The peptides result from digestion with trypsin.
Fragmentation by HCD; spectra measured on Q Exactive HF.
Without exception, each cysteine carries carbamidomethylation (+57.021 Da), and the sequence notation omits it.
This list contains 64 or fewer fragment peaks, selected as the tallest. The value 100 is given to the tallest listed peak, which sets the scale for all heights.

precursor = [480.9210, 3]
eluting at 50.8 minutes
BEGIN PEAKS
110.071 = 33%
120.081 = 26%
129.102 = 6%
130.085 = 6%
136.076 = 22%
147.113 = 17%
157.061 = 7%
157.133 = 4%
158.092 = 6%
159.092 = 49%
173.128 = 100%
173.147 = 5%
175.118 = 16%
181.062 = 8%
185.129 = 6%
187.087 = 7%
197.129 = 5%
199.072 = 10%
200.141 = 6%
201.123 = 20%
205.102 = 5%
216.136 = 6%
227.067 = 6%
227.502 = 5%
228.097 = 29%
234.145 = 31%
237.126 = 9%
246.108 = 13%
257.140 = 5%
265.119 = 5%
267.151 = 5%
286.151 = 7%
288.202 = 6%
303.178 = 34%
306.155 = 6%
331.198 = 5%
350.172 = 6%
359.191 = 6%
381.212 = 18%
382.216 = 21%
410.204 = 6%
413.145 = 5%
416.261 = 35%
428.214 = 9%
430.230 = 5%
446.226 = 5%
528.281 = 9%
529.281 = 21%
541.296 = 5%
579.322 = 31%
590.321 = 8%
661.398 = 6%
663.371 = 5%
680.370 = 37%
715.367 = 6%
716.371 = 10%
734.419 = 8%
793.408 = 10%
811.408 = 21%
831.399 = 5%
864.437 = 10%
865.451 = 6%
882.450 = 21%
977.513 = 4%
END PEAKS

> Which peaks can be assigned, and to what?
m/z 175.12: y1
m/z 303.18: y3
m/z 416.26: y4
m/z 579.32: y5
m/z 680.37: y6
m/z 811.41: y7
m/z 882.45: y8
m/z 201.12: b2
m/z 446.23: b5
m/z 158.09: y1-NH3
m/z 286.15: y3-NH3
m/z 864.44: y8-H2O
m/z 977.51: y9-H2O
m/z 428.21: b5-H2O
m/z 541.30: b6-H2O
m/z 173.13: a2
m/z 157.13: int. AL-CO
m/z 185.13: int. AL
m/z 228.10: int. SSA-H2O
m/z 246.11: int. SSA
m/z 265.12: int. TY
m/z 359.19: int. ISSA
m/z 136.08: imm. Y

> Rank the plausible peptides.
SISSALAMTYLGAR
Confidence in the match: 99%

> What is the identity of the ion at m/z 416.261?
The peak at m/z 416.261 is the ion y4, which here means the last 4 residues (LGAR), charge 1+.

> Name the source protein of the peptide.
Serpin domain-containing protein (LOC786410, F1MMS7), residues 66 to 79; number of other genes with the same peptide: 7.

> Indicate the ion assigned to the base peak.
m/z 173.128 = a2; the first 2 residues (SI), charge 1+, minus CO.